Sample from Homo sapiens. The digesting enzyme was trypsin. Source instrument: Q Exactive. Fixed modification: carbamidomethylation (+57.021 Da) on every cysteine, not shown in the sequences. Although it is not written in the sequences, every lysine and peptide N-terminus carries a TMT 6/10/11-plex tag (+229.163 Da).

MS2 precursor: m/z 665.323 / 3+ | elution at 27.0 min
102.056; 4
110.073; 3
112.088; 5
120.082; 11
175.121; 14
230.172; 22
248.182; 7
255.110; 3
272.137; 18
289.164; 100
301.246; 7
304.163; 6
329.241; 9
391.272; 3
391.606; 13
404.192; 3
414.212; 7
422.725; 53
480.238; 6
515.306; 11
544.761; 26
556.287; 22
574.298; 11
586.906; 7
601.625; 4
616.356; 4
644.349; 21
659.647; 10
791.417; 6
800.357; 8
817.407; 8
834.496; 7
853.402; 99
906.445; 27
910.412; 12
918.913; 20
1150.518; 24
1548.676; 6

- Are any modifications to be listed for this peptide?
  None to report.

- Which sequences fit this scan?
  * VGEEFDEDNRGLDNR - secure, 99%

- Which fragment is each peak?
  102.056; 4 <E immonium>
110.073; 3 <none>
112.088; 5 <R-NH3 immonium>
120.082; 11 <F immonium>
175.121; 14 <y1+>
230.172; 22 <whole tag>
248.182; 7 <none>
255.110; 3 <none>
272.137; 18 <y2-NH3+>
289.164; 100 <y2+>
301.246; 7 <a1+>
304.163; 6 <none>
329.241; 9 <b1+>
391.272; 3 <none>
391.606; 13 <none>
404.192; 3 <y3+>
414.212; 7 <y7-NH3++>
422.725; 53 <y7++>
480.238; 6 <y8++>
515.306; 11 <b3+>
544.761; 26 <y9++>
556.287; 22 <y5-H2O+>
574.298; 11 <y5+>
586.906; 7 <none>
601.625; 4 <none>
616.356; 4 <a4+>
644.349; 21 <b4+>
659.647; 10 <precursor-NH3+++>
791.417; 6 <b5+>
800.357; 8 <none>
817.407; 8 <none>
834.496; 7 <none>
853.402; 99 <b13++>
906.445; 27 <b6+>
910.412; 12 <none>
918.913; 20 <none>
1150.518; 24 <b8+>
1548.676; 6 <none>

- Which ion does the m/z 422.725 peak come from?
  Ion y7++ is the peak at m/z 422.725: the last 7 residues (NRGLDNR), charge 2+.